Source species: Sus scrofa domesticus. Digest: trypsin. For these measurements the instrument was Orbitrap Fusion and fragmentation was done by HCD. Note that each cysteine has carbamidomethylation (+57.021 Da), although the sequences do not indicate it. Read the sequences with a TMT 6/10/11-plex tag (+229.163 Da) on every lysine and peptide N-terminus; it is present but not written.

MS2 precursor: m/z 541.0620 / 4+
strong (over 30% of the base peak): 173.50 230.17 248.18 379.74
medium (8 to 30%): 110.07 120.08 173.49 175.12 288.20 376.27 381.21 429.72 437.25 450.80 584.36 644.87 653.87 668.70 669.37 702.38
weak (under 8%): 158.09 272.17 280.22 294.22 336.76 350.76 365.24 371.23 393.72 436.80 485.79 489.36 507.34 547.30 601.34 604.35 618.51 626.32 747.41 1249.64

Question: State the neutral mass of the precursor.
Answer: 2160.219 Da; that is (m/z − 1.00728) times 4.

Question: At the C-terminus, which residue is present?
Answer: Arginine (R)

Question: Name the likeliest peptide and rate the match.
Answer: KIAELCDDPKER
Est. probability: 99%
Not ruled out: none found

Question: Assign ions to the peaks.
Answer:
379.74 y4++
230.17 intact tag
175.12 y1
450.80 b4++
702.38 b8++
644.87 b7++
437.25 y5++
584.36 internal PKE
507.34 b5++
371.23 y4-NH3++
294.22 b1++
158.09 y1-NH3
350.76 b2++

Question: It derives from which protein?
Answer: Vinculin (VCL, P26234), residues 418 to 429; number of other genes with the same peptide: 4.

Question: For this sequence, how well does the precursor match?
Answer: Theoretical m/z 541.0618; mass error +0.4 ppm.

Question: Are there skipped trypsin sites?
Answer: Missed sites: 2, after K1 and K10.

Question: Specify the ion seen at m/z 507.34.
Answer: The peak at m/z 507.34 is the ion b5++, which here means the first 5 residues (KIAEL), charge 2+.